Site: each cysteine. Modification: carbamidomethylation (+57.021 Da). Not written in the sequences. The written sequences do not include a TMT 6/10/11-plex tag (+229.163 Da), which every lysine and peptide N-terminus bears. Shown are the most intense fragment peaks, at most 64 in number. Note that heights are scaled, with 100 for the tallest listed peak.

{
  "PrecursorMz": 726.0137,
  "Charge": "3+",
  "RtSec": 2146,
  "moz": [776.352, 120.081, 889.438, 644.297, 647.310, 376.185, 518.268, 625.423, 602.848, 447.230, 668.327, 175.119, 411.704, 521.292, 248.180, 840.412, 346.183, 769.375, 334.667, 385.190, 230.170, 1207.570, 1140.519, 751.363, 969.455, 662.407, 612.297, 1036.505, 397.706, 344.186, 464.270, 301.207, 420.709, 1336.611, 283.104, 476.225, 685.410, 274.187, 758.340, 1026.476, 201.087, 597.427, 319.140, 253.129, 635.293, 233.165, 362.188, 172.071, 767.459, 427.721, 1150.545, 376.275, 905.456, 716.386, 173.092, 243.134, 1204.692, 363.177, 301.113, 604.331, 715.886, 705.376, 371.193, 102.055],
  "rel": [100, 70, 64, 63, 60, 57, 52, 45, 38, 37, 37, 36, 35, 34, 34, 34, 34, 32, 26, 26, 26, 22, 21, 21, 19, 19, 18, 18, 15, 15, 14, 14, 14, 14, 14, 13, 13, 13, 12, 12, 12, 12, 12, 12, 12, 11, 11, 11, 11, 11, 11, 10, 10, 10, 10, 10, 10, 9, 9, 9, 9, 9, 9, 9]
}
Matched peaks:
m/z 175.119: y1 +R
m/z 346.183: y3 +GN
m/z 447.230: y4 +T
m/z 518.268: y5 +A
m/z 647.310: y6 +E
m/z 776.352: y7 +E
m/z 889.438: y8 +L
m/z 1036.505: y9 +F
m/z 1150.545: y10 +N
m/z 1207.570: y11 +G
m/z 1336.611: y12 +E
m/z 301.207: b1 +A
m/z 464.270: b2 +Y
m/z 521.292: b3 +G
m/z 668.327: b4 +M[+15.9949]
m/z 769.375: b5 +T
m/z 840.412: b6 +A
m/z 969.455: b7 +E
m/z 1026.476: b8 +G
m/z 1140.519: b9 +N
m/z 758.340: y7-H2O
m/z 604.331: b4-CH4SO
m/z 705.376: b5-CH4SO
m/z 751.363: b5-H2O
m/z 905.456: b7-CH4SO
m/z 172.071: int(GN)
m/z 173.092: int(TA)
m/z 201.087: int(AE)
m/z 243.134: int(LE)
m/z 283.104: int(EGN-H2O)
m/z 301.113: int(EGN)
m/z 319.140: int(GNF)
m/z 102.055: Imm-E
m/z 120.081: Imm-F
m/z 230.170: cleaved tag
Peptide: AYGM[+15.9949]TAEGNFLEEATGNR
Chance of being right: 99%
Molecular formula: C89[13C]4H143N24[15N]O33S
Monoisotopic mass: 2175.0105 Da
Share of listed intensity explained: 61%
Bonds covered: 16 of 17
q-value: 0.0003
Measured neutral mass: 2175.019 Da
Order not shown by the fragments: G16-N17

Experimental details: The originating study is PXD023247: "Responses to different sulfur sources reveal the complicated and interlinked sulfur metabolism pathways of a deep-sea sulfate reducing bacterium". Taxonomy: Oceanidesulfovibrio marinus. Peptides were produced with trypsin as the protease. Instrument and fragmentation method: Q Exactive Plus, HCD.